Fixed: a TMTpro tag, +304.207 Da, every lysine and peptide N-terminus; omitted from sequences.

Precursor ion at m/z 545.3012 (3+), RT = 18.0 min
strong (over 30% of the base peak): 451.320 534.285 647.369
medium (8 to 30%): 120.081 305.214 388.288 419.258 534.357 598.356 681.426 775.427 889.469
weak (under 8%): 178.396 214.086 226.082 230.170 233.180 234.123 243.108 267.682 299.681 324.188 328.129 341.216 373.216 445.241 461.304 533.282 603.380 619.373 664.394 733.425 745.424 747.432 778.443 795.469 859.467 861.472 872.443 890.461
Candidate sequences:
* NDLQNFM[+15.9949]K - 99%
PTMs: oxidation on M7 | Molecular formula: C59[13C]14H118N14[15N]4O21S | Error: +1.6 ppm | Intensity explained: 85% | Bonds covered: 7 of 7 | From protein: Ribosome biogenesis protein MAK21 (MAK21, Q12176) | Taxon: Saccharomyces cerevisiae | Measured neutral mass: 1632.882 Da | Stretches of unproven order: none
Annotated peaks: 451.320 y1, 598.356 y2, 299.681 y2++, 745.424 y3, 373.216 y3++, 859.467 y4, 419.258 b1, 534.285 b2, 647.369 b3, 775.427 b4, 889.469 b5, 534.357 y2-CH4SO, 267.682 y2-CH4SO++, 681.426 y3-CH4SO, 341.216 y3-CH4SO++, 795.469 y4-CH4SO, 872.443 b5-NH3, 619.373 a3, 747.432 a4, 861.472 a5, 243.108 QN internal, 120.081 imm. F, 305.214 whole tag

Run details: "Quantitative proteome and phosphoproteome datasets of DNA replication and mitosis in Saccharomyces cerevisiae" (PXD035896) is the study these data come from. Origin (species): Saccharomyces cerevisiae. Sample conditions: strain: W303; material: cells; genotype: wild type; medium: YEPD (yeast extract, peptone, glucose); method: TMT isobaric labelling. enzyme=trypsin. Which fragmentation method? HCD.